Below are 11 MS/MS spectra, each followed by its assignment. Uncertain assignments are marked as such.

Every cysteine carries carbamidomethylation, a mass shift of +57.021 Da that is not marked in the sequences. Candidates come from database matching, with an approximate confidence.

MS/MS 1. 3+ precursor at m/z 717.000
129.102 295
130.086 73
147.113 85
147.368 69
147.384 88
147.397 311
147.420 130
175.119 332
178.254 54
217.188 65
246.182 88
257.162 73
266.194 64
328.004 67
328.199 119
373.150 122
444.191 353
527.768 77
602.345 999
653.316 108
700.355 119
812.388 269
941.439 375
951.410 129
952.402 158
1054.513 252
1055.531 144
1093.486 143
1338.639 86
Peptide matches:
* KSGQFECNAALEGHENEVK with an M+2 precursor, 0.90
Elemental formula: C89H139N27O33S
Calculated mass: 2145.9749 Da
Observed mass: 2147.978 Da (M+2 peak)
Peak assignments: y(1)-H2O = 129.102; y(1)-NH3 = 130.086; y(1) = 147.113; y(2) = 246.182; y(9)²⁺ = 527.768; y(7) = 812.388; y(8) = 941.439; b(8) = 951.410; y(9) = 1054.513; b(10) = 1093.486

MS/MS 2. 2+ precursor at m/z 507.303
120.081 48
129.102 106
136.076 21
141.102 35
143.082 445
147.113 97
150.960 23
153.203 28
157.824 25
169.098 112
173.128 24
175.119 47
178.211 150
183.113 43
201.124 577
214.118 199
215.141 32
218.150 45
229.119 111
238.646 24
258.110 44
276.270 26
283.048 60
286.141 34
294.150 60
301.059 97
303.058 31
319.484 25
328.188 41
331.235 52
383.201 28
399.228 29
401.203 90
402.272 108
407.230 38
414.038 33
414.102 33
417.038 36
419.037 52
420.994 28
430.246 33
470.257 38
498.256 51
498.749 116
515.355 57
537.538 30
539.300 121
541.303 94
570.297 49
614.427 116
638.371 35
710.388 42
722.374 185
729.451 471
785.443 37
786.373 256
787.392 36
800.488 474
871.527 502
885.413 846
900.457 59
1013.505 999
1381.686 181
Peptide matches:
* AAAADVLALAK, 0.99
Elemental formula: C45H80N12O14
Calculated mass: 1012.5917 Da
Observed mass: 1012.591 Da
Cleavage: one end was not made by the enzyme
Peak assignments: y(1)-H2O = 129.102; b(2) = 143.082; y(1) = 147.113; y(2)-NH3 = 201.124; b(3) = 214.118; y(2) = 218.150; internal AAD = 258.110; internal ADV = 286.141; internal DVL = 328.188; y(3) = 331.235; y(4) = 402.272; y(5) = 515.355; y(6) = 614.427; y(7) = 729.451; y(8) = 800.488; y(9) = 871.527

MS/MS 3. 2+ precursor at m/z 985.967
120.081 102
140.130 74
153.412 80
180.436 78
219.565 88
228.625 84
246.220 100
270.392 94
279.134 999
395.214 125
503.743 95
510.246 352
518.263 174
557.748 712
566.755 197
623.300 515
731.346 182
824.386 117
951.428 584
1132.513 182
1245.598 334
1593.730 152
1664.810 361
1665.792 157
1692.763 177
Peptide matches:
* RTHN[+0.9840]GESVSYLFSNVPY, 0.85
Elemental formula: C88H127N23O29
Calculated mass: 1969.9170 Da
Observed mass: 1969.919 Da
Peak assignments: immonium F = 120.081; y(2) = 279.134; b(3) = 395.214; b(4) = 510.246; b(10)-H2O²⁺ = 557.748; b(10)²⁺ = 566.755; b(11)²⁺ = 623.300; b(13)-H2O²⁺ = 731.346; b(9)-H2O = 951.428; b(10) = 1132.513; b(11) = 1245.598; b(14) = 1593.730

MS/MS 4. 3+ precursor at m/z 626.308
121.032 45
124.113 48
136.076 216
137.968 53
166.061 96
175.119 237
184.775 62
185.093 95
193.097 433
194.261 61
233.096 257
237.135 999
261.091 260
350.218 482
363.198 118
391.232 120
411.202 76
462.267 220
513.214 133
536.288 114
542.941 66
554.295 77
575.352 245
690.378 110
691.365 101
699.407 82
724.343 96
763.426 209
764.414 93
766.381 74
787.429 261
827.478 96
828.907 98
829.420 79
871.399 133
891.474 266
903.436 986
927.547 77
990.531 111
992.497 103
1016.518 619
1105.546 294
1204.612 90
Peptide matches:
* GYIN[+0.9840]SHVSGSSPDLVSTR, 0.80
* GYINSHVSGSSPDLVSTR with an M+1 precursor, 0.05
Either deamidation, or the instrument picked a heavier isotope.
Observed mass: 1875.902 Da
Peak assignments for the leading candidate: immonium Y = 136.076; y(1) = 175.119; a(2) = 193.097; y(3) = 363.198; y(4) = 462.267; y(5) = 575.352; y(6) = 690.378; y(7) = 787.429; y(16)²⁺ = 828.907; y(11) = 1105.546; y(12) = 1204.612

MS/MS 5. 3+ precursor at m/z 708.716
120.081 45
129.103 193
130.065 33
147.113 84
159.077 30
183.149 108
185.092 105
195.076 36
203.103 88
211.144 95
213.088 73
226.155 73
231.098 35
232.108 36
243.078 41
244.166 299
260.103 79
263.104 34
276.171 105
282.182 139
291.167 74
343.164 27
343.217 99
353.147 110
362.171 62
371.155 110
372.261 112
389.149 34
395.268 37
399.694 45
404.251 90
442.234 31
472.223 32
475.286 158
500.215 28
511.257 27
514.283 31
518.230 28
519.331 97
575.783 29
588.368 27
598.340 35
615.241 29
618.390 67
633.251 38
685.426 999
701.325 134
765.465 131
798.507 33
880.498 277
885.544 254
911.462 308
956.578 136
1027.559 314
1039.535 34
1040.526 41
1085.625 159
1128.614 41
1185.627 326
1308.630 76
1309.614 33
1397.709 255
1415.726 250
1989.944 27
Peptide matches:
* GW[+15.9949]EKPSPIQEASIPIALSGK, 0.75
Observed mass: 2123.126 Da
Peak assignments: y(1)-H2O = 129.103; y(1) = 147.113; internal AS = 159.077; internal PI-CO = 183.149; internal PS = 185.092; internal PI = 211.144; internal KP = 226.155; a(2) = 232.108; b(2) = 260.103; internal PIA = 282.182; y(3) = 291.167; y(7)²⁺ = 343.217; b(3) = 389.149; internal IPIA = 395.268; b(7)²⁺ = 399.694; y(4) = 404.251; y(5) = 475.286; b(4)-NH3 = 500.215; b(9)-H2O²⁺ = 511.257; b(10)-H2O²⁺ = 575.783; y(6) = 588.368; y(12)-H2O²⁺ = 598.340; y(7) = 685.426; b(6) = 701.325; y(8) = 798.507; y(9) = 885.544; b(8) = 911.462; y(10) = 956.578; b(9) = 1039.535; y(11) = 1085.625; b(12)-H2O = 1308.630; b(12)-NH3 = 1309.614

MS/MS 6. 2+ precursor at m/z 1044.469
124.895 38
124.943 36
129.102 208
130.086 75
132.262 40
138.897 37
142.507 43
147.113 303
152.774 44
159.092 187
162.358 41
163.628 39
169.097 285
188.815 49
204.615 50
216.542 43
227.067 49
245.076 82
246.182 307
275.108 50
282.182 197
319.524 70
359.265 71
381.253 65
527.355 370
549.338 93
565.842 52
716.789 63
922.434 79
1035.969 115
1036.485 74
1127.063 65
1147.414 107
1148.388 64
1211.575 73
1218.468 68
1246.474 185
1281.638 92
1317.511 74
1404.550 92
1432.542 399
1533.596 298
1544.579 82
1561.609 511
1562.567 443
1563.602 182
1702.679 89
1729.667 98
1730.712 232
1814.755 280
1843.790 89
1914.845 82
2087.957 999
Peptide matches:
* EDIGDNYASCVWEPAIVK, carrying a sodium ion in place of a proton (+21.982 Da) at an undetermined site, 0.40
Observed mass: 2086.923 Da
Peak assignments: y(1)-H2O = 129.102; y(1)-NH3 = 130.086; y(1) = 147.113; immonium W = 159.092; b(2)-H2O = 227.067; b(2) = 245.076; y(2) = 246.182; internal PAI = 282.182; y(3) = 359.265; y(5) = 527.355; y(16)²⁺ = 922.434; parent-NH3²⁺ = 1035.969; a(11) = 1218.468; b(11) = 1246.474; a(12) = 1404.550; b(12) = 1432.542; b(13)-NH3 = 1544.579; b(15) = 1729.667

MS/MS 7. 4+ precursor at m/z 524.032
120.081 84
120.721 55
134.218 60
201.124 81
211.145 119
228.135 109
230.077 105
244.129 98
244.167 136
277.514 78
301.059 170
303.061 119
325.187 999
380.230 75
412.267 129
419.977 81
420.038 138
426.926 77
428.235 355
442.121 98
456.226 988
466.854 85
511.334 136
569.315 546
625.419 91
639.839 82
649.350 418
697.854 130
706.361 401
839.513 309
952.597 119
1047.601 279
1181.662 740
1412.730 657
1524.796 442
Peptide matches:
* PLNMILDDGGDLTNLVHKK, 0.99
Elemental formula: C91H153N25O29S
Calculated mass: 2092.0987 Da
Observed mass: 2092.099 Da
Peak assignments: b(2) = 211.145; internal LN = 228.135; internal DGG = 230.077; b(3) = 325.187; y(3) = 412.267; a(4) = 428.235; b(4) = 456.226; y(4) = 511.334; b(5) = 569.315; y(12)-H2O²⁺ = 639.839; y(13)-NH3²⁺ = 697.854; y(13)²⁺ = 706.361; y(7) = 839.513; y(8) = 952.597; y(11) = 1181.662; y(14) = 1524.796

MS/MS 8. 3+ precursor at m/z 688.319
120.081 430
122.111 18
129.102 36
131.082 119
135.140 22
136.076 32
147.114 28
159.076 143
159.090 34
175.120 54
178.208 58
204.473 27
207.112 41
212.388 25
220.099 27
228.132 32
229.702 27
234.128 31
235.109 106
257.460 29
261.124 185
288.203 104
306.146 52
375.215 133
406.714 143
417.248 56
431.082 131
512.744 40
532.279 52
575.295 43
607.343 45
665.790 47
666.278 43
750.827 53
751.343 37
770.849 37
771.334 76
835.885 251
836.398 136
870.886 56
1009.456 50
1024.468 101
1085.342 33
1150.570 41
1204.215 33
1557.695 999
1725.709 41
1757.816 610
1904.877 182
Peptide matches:
* SAFSLGGLGSGFANNEDELR + a sodium ion in place of a proton (+21.982 Da) (site open), 0.90
Observed mass: 2061.935 Da
Peak assignments: immonium F = 120.081; a(2) = 131.082; b(2) = 159.076; y(1) = 175.120; internal FS-CO = 207.112; internal FS = 235.109; y(2) = 288.203; b(3) = 306.146; y(3) = 417.248; y(4) = 532.279; y(12)²⁺ = 665.790; y(5)-NH3 = 666.278; y(14)²⁺ = 750.827; y(15)-NH3²⁺ = 770.849; y(16)²⁺ = 835.885; y(17)-NH3²⁺ = 870.886; y(15) = 1557.695; y(17) = 1757.816; y(18) = 1904.877

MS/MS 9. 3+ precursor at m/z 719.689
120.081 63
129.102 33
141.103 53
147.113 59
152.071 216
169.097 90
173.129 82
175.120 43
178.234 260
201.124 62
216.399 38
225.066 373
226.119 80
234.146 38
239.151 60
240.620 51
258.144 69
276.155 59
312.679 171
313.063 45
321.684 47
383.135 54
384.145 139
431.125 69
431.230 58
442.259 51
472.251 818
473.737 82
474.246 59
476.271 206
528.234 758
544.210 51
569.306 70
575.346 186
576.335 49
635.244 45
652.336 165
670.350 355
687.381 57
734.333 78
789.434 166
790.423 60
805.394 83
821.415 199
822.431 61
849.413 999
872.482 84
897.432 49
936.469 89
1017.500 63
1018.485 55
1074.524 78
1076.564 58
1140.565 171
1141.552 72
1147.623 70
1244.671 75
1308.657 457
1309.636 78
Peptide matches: not identified
Observed mass: 2156.045 Da

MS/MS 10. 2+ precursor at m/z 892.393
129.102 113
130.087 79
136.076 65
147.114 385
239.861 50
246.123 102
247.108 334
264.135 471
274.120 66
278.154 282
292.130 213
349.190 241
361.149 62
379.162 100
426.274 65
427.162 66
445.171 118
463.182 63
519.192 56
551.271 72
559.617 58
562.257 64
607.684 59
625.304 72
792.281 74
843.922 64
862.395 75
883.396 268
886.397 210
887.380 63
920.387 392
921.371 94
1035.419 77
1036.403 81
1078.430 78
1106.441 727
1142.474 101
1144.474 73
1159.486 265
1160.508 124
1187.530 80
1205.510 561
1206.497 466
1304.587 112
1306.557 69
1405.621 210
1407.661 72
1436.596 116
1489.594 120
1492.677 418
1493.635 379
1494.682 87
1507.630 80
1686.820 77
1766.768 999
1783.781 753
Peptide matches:
* QYSTVVADTGDFEAMK with a sodium ion in place of a proton (+21.982 Da); the site is not settled, 0.90
Observed mass: 1782.771 Da
Peak assignments: y(1)-H2O = 129.102; y(1)-NH3 = 130.087; immonium Y = 136.076; y(1) = 147.114; a(2) = 264.135; b(2)-H2O = 274.120; y(2) = 278.154; b(2) = 292.130; y(3) = 349.190; b(3)-H2O = 361.149; b(3) = 379.162; b(4)-NH3 = 463.182; b(5)-NH3 = 562.257; y(5) = 625.304; parent-H2O²⁺ = 883.396; y(8) = 920.387; y(9) = 1035.419; y(10) = 1106.441; b(11)-NH3 = 1142.474; b(11) = 1159.486; y(11) = 1205.510; y(12) = 1304.587; b(12) = 1306.557; y(13) = 1405.621; b(14)-NH3 = 1489.594; y(14) = 1492.677; parent = 1783.781

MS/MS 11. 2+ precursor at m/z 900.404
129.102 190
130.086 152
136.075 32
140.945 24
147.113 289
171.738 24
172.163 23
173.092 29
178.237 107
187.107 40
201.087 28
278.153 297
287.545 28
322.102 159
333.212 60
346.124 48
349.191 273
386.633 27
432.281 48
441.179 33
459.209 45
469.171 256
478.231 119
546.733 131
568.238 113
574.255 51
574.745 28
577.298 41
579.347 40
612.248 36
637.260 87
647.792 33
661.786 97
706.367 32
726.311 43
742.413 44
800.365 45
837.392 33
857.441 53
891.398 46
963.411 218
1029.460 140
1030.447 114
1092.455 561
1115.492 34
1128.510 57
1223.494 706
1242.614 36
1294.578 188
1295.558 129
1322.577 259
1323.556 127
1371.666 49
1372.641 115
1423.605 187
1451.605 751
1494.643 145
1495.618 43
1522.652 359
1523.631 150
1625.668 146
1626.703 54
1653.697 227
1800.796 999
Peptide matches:
* AEQAERYDEMVEAMK, 0.99
Elemental formula: C74H118N20O28S2
Calculated mass: 1798.7866 Da
Observed mass: 1798.793 Da
Cleavage: one end was not made by the enzyme
Peak assignments: y(1)-H2O = 129.102; y(1)-NH3 = 130.086; immonium Y = 136.075; y(1) = 147.113; a(2) = 173.092; b(2) = 201.087; y(2) = 278.153; y(3) = 349.191; y(4) = 478.231; b(9)²⁺ = 546.733; y(5) = 577.298; b(10)²⁺ = 612.248; b(11)²⁺ = 661.786; b(12)²⁺ = 726.311; y(13)²⁺ = 800.365; y(7) = 837.392; parent-H2O²⁺ = 891.398; b(8) = 963.411; b(9) = 1092.455; y(9) = 1115.492; b(10) = 1223.494; a(11) = 1294.578; b(11) = 1322.577; b(12) = 1451.605; b(13) = 1522.652; b(14) = 1653.697

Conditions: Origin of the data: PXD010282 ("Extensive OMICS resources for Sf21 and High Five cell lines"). The study's record names Spodoptera frugiperda and Trichoplusia ni. The digesting enzyme was trypsin. Note that fragments of known charge are reported as if singly charged.